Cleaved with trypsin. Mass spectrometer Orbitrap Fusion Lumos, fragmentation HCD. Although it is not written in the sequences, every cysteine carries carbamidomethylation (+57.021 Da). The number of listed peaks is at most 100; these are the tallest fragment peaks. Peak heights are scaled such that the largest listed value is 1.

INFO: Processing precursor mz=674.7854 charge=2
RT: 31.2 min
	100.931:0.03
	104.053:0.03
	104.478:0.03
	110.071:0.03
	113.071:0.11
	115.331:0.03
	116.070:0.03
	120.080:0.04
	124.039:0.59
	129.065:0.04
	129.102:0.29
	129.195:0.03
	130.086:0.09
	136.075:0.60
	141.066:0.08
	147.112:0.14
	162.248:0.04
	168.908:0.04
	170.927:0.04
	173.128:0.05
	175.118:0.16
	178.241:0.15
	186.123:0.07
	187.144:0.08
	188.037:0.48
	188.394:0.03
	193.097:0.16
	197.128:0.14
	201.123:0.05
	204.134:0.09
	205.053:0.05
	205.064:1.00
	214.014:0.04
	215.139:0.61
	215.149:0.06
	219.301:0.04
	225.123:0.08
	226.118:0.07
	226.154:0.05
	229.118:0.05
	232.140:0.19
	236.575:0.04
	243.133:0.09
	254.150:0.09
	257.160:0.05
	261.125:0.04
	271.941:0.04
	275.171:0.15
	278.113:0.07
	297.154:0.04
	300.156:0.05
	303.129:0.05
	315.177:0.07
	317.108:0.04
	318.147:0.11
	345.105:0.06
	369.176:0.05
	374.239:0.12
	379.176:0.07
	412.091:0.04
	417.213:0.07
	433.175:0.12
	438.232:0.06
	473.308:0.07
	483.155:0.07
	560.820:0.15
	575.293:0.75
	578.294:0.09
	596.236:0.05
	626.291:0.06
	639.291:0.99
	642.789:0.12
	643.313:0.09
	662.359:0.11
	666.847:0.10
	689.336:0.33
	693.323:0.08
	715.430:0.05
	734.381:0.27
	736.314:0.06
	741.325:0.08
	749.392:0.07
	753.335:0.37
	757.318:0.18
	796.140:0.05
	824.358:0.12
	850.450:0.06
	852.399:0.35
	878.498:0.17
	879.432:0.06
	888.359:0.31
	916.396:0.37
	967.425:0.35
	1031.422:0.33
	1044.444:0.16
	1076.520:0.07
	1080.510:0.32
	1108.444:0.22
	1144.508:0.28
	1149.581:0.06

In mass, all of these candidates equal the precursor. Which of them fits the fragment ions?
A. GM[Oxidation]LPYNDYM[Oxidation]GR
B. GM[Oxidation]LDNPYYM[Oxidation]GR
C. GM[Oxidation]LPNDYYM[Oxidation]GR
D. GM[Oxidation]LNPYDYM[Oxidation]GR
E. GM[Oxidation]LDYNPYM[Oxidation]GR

E, sequence GM[Oxidation]LDYNPYM[Oxidation]GR.

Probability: 99%
Labelled peaks: {"205.064": "b2", "639.291": "y5", "575.293": "y5-CH4SO", "136.075": "imm(Y)", "916.396": "y7", "753.335": "y6", "967.425": "y8-CH4SO", "852.399": "y7-CH4SO", "689.336": "y6-CH4SO", "1031.422": "y8", "1080.510": "y9-CH4SO", "1144.508": "y9", "232.140": "y2", "175.118": "y1", "642.789": "precursor-CH4SO++", "433.175": "b4", "318.147": "b3", "254.150": "b3-CH4SO", "141.066": "b2-CH4SO", "379.176": "y3", "315.177": "y3-CH4SO", "736.314": "y6-NH3", "369.176": "b4-CH4SO", "596.236": "b5", "104.053": "imm(M)"}